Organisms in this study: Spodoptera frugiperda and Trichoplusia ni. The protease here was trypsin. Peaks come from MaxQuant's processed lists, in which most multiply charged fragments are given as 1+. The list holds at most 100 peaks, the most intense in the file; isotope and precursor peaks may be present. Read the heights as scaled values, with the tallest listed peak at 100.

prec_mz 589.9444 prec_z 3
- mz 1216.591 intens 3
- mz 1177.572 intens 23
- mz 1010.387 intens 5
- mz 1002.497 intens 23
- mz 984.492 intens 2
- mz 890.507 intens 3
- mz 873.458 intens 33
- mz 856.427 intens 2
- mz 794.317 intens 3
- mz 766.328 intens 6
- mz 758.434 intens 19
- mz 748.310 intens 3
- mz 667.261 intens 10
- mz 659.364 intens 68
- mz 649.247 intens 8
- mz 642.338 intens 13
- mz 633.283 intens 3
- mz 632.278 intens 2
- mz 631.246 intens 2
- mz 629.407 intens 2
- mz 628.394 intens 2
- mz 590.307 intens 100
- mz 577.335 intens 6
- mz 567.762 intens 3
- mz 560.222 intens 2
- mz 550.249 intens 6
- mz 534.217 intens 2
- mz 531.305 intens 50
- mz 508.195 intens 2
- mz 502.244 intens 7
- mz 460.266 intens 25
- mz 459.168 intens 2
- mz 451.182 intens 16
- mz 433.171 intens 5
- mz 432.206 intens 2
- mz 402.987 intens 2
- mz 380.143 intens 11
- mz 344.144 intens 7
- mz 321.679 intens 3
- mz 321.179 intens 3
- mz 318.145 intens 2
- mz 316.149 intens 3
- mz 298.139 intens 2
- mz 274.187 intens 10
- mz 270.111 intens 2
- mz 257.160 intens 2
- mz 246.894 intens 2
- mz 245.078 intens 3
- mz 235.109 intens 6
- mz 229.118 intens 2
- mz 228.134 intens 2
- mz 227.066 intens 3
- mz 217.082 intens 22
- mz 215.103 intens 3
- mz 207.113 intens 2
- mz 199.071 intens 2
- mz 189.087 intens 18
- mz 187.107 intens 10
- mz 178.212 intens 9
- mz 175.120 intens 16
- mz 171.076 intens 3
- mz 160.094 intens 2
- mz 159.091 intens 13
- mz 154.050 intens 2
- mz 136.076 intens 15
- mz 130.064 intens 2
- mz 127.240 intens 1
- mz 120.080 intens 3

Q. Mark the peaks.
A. 175.120 y1+ +R; 274.187 y2+ +V; 460.266 y3+ +W; 531.305 y4+ +A; 659.364 y5+ +Q; 758.434 y6+ +V; 873.458 y7+ +D; 1002.497 y8+ +E; 1216.591 y10+ +DV; 217.082 b2+ +SE; 380.143 b3+ +Y; 451.182 b4+ +A; 667.261 b6+ +TD; 766.328 b7+ +V; 1010.387 b9+ +ED; 257.160 y2-NH3+; 642.338 y5-NH3+; 856.427 y7-NH3+; 984.492 y8-H2O+; 199.071 b2-H2O+; 433.171 b4-H2O+; 534.217 b5-H2O+; 649.247 b6-H2O+; 748.310 b7-H2O+; 189.087 a2+; 187.107 int. DV-CO; 207.113 int. YA-CO; 215.103 int. DV; 227.066 int. ED-H2O; 228.134 int. VQ; 229.118 int. VE; 235.109 int. YA; 245.078 int. ED; 298.139 int. TDV-H2O; 316.149 int. TDV; 344.144 int. DVE; 136.076 Imm-Y; 159.091 Imm-W; 160.094 Imm-W M+1

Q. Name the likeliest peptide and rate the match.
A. SEYATDVEDVQAWVR
Assignment confidence: confident

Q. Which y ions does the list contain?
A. y1, y2, y3, y4, y5, y6, y7, y8 and y10.